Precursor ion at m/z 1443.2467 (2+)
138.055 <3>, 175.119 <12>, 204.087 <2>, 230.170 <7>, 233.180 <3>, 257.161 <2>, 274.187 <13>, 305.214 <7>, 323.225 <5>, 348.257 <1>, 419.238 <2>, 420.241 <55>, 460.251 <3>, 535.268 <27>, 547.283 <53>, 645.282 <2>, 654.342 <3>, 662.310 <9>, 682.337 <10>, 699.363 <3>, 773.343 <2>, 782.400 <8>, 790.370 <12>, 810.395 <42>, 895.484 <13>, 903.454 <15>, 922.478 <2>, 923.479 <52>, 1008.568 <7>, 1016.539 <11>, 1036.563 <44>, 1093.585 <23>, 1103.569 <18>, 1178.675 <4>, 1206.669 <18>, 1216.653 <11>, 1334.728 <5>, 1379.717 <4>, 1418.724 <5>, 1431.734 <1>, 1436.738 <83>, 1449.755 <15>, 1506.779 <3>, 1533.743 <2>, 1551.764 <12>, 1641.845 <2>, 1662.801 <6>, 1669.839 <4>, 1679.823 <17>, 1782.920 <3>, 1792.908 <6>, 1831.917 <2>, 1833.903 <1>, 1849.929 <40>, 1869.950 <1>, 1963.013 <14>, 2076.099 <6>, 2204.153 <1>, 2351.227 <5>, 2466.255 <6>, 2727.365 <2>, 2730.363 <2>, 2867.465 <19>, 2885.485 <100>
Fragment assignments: 175.119 is y1, 274.187 is y2, 460.251 is y4, 547.283 is y5, 662.310 is y6, 790.370 is y7, 903.454 is y8, 1016.539 is y9, 1103.569 is y10, 1216.653 is y11, 1379.717 is y12, 1436.738 is y13, 1551.764 is y14, 1679.823 is y15, 1792.908 is y16, 1849.929 is y17, 1963.013 is y18, 2076.099 is y19, 2204.153 is y20, 2351.227 is y21, 2466.255 is y22, 420.241 is b1, 535.268 is b2, 682.337 is b3, 810.395 is b4, 923.479 is b5, 1036.563 is b6, 1093.585 is b7, 1206.669 is b8, 1334.728 is b9, 1449.755 is b10, 1506.779 is b11, 1669.839 is b12, 1782.920 is b13, 1869.950 is b14, 257.161 is y2-NH3, 645.282 is y6-NH3, 773.343 is y7-NH3, 1418.724 is y13-H2O, 1533.743 is y14-H2O, 1662.801 is y15-NH3, 1831.917 is y17-H2O, 1431.734 is b10-H2O, 654.342 is a3, 782.400 is a4, 895.484 is a5, 1008.568 is a6, 1178.675 is a8, 1641.845 is a12, 2885.485 is precursor, 305.214 is tag ion
Candidate peptides:
#1 (+304.21)-N(+0.98)DFQLIGIQDGYLSLLQDSGEVR (confident)
Elemental formula: C121[13C]7H202N30[15N]2O43 | Theoretical neutral mass: 2884.4779 Da | Mass error: +0.3 ppm | Bonds covered: 21 of 22 | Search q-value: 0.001

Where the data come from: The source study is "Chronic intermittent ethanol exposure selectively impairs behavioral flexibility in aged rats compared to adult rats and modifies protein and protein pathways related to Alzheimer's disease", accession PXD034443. Taxonomy: Rattus norvegicus. Conditions of this sample: material: hippocampus; time: young adult (8 weeks old at start); tmt mix: ethanol gavage and water gavage rats; fraction: 22. The proteins had been digested by trypsin. The measurements were made on Q Exactive HF.